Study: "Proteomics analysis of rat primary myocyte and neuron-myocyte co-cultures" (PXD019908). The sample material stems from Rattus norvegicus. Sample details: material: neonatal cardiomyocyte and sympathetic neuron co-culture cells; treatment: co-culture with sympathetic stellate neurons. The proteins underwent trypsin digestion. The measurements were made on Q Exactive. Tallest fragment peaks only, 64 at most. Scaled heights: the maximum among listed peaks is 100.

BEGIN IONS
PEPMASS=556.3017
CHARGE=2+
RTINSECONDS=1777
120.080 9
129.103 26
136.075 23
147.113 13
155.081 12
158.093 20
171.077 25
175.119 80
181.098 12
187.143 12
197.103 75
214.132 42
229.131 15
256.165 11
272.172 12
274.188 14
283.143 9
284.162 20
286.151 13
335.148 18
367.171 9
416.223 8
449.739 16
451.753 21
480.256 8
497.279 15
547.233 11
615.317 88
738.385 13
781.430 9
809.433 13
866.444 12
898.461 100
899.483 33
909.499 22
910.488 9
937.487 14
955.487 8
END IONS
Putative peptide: GGAPAGVEARAR - about even
Peak assignments: {"a(3)": 158.09, "y(1)": 175.12, "y(2)-17": 229.13, "b(4)": 283.14, "b(10)": 866.44, "y(9)-17": 909.50, "b(11)": 937.49}